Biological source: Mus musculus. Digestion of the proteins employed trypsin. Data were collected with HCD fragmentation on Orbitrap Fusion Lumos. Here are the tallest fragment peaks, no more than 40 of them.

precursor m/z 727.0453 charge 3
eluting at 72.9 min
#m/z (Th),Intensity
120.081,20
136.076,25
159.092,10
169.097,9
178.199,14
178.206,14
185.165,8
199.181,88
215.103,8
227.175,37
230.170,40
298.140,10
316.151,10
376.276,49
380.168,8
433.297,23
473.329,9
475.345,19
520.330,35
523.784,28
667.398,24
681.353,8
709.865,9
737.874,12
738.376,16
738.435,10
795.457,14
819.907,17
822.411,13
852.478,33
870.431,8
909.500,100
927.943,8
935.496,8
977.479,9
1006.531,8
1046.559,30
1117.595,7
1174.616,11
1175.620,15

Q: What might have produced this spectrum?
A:
1. IIVDTYGGWGAHGGGAFSGK(+229.16) | 0.99

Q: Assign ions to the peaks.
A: 909.500 y8+; 199.181 a2+; 376.276 y1+; 230.170 tag ion; 227.175 b2+; 520.330 y3+; 852.478 y7+; 1046.559 y9+; 523.784 y9++; 136.076 imm. Y; 667.398 y4+; 433.297 y2+; 120.081 imm. F; 738.376 y14++ isotope; 1175.620 y11+ isotope; 795.457 y6+; 737.874 y14++; 1174.616 y11+; 316.151 internal VDT; 738.435 y5+; 159.092 imm. W; 298.140 internal VDT-H2O; 215.103 internal VD; 1117.595 y10+

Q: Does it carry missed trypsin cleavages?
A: No missed cleavages.